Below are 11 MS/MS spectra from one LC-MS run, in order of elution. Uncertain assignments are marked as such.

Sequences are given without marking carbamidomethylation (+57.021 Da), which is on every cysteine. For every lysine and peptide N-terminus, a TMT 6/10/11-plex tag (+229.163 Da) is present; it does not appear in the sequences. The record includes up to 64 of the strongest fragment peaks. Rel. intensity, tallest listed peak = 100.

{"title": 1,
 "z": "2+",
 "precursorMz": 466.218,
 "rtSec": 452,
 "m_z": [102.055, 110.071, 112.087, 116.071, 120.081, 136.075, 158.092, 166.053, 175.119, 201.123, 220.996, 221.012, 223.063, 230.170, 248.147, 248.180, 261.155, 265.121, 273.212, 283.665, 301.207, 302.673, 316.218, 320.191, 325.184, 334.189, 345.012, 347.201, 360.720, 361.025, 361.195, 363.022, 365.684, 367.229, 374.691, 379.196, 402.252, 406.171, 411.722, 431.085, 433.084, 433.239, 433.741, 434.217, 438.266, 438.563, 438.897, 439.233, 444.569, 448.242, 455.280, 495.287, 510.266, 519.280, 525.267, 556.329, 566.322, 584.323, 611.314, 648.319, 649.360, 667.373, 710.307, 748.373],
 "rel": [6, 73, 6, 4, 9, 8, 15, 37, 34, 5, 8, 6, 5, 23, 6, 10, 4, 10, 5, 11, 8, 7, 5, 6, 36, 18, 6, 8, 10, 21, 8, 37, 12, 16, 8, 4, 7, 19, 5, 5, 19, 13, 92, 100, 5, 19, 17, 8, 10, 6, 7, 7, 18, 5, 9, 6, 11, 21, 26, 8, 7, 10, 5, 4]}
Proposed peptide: no reliable match
Some peaks fit a peptide that may have been co-isolated: AM[Oxidation]AEHTYTAR/3 at m/z 465.90, with y1 175.119, y3 347.201, b2 448.242, y4 510.266, b3 519.280, y5 611.314, b4 648.319, y6 748.373

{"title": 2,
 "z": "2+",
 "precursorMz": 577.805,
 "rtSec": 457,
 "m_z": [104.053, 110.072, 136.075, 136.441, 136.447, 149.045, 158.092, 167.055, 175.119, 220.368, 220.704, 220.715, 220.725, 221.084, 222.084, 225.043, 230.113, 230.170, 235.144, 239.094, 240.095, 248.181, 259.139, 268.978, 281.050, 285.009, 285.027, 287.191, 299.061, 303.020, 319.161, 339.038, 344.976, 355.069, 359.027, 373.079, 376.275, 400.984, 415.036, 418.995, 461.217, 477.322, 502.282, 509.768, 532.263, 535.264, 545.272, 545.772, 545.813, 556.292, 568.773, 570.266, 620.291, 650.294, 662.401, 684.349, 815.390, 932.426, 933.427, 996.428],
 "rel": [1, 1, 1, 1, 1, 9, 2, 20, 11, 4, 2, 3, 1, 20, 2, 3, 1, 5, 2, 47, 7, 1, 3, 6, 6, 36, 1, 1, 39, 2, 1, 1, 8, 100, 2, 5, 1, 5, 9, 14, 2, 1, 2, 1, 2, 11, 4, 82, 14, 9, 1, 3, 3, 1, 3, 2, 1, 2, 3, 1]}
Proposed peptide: none found

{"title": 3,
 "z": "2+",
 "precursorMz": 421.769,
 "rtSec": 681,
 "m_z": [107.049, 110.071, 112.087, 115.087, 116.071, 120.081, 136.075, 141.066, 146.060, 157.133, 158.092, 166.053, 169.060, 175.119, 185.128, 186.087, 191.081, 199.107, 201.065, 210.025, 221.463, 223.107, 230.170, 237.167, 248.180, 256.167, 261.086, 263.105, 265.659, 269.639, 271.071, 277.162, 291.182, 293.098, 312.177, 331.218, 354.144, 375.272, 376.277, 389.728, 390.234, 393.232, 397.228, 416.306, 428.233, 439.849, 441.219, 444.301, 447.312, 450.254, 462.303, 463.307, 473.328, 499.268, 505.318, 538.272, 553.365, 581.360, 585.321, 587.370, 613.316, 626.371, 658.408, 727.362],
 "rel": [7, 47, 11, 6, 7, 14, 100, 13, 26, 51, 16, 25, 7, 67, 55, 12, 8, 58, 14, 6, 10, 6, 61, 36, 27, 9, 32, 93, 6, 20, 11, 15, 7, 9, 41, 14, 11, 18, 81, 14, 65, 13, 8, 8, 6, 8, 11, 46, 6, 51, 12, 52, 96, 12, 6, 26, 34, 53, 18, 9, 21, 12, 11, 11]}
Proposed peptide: unassigned

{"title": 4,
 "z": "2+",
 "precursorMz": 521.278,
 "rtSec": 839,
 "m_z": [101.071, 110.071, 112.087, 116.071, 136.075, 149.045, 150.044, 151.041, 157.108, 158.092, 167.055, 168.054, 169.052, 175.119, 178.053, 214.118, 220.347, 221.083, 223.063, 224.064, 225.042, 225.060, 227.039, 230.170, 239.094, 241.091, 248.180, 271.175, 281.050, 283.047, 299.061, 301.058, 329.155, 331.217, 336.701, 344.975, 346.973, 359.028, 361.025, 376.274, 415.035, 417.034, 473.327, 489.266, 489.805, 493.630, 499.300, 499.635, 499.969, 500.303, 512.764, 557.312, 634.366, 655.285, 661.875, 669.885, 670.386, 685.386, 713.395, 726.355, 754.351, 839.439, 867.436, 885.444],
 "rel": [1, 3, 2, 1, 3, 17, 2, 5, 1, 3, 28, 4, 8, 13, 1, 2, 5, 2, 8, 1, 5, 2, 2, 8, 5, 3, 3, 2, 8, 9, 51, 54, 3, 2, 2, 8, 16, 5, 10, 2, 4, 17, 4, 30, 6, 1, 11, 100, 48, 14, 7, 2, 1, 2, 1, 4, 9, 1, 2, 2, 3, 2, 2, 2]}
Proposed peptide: unidentified

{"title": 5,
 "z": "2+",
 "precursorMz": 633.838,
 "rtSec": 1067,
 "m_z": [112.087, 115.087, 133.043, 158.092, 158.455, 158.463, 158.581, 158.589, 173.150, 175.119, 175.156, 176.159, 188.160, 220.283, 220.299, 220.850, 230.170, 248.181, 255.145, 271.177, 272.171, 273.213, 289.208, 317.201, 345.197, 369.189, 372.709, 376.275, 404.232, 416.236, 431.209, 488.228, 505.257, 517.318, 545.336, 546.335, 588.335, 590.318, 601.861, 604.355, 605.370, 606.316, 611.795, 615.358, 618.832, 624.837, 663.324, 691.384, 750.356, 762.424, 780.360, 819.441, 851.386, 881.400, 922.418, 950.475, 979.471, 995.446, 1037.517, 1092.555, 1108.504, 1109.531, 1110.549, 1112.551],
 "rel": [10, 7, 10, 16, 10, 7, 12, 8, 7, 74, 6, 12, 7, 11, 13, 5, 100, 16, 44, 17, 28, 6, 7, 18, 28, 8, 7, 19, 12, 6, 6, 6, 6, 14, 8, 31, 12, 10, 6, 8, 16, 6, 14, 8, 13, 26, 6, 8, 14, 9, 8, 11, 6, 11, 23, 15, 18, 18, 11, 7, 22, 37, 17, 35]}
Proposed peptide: NSM[Oxidation]TALSAAR - fair
Marked peaks:
ion	m/z
R-NH3 immonium	112.087
y1-NH3	158.092
y1	175.119
cleaved tag	230.170
y7^2	345.197
y4	404.232
y5	517.318
y6	588.335
precursor-H2O^2	624.837
b5	750.356
b7	950.475
b9	1092.555

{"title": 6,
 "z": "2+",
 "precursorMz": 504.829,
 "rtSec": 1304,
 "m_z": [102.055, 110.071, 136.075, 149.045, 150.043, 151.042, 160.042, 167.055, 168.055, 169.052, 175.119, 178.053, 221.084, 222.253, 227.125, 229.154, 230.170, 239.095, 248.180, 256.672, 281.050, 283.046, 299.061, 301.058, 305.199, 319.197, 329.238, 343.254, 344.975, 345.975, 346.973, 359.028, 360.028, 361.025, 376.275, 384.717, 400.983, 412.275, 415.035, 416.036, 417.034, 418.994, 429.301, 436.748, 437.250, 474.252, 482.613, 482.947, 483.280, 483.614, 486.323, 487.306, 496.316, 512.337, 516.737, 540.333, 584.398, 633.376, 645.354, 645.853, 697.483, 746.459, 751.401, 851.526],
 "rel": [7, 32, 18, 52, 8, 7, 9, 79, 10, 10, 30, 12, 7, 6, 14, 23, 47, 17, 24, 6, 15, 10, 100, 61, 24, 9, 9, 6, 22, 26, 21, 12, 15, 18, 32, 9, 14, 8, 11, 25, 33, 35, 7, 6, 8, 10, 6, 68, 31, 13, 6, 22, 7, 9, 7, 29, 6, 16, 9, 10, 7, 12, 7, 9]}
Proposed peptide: IVAAIHR - tentative
Marked peaks:
ion	m/z
H immonium	110.071
y1	175.119
cleaved tag	230.170
b1	343.254
precursor-NH3^2	496.316
b4	584.398
b5	697.483

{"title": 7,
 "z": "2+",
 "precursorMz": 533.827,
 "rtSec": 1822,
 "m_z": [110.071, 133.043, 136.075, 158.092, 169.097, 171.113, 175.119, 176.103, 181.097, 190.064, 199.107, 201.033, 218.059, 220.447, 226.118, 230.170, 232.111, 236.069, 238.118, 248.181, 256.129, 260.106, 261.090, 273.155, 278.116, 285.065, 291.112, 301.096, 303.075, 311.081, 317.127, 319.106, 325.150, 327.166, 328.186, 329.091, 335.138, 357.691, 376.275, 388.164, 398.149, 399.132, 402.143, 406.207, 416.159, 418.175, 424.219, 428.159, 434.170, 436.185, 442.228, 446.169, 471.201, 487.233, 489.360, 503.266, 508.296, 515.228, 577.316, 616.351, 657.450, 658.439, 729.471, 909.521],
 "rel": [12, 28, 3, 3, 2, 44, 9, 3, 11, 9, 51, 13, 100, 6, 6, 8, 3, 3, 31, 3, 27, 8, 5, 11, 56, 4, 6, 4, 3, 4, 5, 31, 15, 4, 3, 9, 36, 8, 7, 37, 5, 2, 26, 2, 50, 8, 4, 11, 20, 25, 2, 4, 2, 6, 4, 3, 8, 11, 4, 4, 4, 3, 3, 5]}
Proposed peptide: ITTLAYR - speculative
Marked peaks:
ion	m/z
Y immonium	136.075
y1-NH3	158.092
y1	175.119
cleaved tag	230.170
b4	658.439
b5	729.471

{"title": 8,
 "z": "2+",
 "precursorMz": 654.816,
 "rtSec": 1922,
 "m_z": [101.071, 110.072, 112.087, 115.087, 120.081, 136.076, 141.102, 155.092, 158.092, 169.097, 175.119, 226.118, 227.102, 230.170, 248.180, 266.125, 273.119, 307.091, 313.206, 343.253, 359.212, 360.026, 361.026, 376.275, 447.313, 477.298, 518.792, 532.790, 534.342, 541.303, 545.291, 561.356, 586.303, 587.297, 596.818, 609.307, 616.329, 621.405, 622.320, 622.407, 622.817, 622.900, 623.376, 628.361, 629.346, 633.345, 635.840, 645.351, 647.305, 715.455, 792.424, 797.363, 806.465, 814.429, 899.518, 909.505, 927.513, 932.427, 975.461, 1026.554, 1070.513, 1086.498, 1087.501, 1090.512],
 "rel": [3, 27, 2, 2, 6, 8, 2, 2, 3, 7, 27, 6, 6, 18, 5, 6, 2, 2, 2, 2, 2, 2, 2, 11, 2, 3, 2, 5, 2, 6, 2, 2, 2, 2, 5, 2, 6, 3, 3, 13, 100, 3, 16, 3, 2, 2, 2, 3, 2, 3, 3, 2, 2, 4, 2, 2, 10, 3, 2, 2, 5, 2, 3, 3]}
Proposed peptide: M[Oxidation]AFNFYDR - tentative
Marked peaks:
ion	m/z
R-NH3 immonium	112.087
F immonium	120.081
Y immonium	136.076
y1-NH3	158.092
y1	175.119
cleaved tag	230.170
y2-NH3	273.119
precursor-CH4SO^2	622.817
b4-CH4SO	645.351
b5-CH4SO	792.424
y7	932.427
b7-CH4SO	1070.513

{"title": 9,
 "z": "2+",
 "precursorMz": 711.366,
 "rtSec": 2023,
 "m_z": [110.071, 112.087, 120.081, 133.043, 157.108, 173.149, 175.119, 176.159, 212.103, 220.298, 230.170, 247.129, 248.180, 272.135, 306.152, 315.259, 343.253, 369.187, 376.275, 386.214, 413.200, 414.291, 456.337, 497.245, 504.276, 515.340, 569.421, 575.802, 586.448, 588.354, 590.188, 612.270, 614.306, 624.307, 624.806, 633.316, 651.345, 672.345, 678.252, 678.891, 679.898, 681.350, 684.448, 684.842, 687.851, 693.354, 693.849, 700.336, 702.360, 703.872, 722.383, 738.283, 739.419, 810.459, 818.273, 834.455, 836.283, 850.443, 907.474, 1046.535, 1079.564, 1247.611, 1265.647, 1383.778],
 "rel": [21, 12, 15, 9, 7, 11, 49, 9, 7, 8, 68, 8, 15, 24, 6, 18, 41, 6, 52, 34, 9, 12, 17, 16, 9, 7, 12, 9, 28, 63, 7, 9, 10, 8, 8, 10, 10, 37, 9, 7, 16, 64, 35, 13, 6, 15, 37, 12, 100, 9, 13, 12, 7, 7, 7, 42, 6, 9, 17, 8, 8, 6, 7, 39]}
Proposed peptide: unidentified
Some peaks fit a peptide that may have been co-isolated: IATGFDPDK/2 at m/z 711.40, with y1 376.275, b2 414.291, b3 515.340, y3 588.354, b6 834.455, y6 907.474, b8 1046.535, y8 1079.564

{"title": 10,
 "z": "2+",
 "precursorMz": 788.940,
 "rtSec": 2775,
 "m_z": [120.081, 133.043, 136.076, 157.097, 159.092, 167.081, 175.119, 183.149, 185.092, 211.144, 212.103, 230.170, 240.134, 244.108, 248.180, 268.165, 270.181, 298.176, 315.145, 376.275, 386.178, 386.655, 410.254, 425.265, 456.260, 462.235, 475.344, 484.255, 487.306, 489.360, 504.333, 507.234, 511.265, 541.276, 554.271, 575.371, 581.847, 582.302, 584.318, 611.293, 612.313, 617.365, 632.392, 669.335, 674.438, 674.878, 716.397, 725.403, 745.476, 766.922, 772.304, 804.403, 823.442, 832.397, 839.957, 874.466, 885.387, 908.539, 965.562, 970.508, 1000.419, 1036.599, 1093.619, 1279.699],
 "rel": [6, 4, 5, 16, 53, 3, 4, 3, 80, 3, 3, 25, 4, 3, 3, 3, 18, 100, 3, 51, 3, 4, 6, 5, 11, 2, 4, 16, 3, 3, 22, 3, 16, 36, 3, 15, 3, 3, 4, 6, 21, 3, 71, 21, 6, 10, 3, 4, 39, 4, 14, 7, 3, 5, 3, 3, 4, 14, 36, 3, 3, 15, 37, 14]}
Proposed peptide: unknown

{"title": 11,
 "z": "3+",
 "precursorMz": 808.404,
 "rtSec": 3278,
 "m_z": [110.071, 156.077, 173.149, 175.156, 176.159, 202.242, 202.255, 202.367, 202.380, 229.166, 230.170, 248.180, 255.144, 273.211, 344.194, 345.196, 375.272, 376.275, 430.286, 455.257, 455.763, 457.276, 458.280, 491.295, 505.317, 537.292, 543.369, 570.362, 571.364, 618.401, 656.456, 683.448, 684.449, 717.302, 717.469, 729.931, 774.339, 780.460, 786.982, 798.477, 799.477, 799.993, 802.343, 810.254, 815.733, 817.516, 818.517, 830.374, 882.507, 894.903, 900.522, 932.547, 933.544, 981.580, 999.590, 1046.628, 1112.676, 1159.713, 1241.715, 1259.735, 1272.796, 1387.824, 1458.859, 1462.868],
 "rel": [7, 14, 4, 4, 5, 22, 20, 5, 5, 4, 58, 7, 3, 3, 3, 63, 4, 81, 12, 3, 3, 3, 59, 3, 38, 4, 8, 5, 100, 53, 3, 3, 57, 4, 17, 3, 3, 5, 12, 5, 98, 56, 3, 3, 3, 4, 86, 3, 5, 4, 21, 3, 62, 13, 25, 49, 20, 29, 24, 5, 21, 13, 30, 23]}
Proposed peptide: unidentified

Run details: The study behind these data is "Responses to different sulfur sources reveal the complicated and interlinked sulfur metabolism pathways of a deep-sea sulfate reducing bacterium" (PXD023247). The sample was obtained from Oceanidesulfovibrio marinus. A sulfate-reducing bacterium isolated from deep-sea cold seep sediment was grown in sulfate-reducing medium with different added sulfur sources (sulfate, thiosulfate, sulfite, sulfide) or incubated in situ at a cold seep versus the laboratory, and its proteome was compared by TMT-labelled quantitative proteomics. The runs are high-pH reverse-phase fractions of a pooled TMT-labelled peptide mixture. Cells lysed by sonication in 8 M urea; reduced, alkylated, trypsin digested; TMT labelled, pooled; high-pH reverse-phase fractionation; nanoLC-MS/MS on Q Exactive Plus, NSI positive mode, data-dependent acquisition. Sample details: run type: fraction series; strain: CS1; material: cells. The digestion used trypsin. Instrument = Q Exactive Plus; fragmentation = HCD.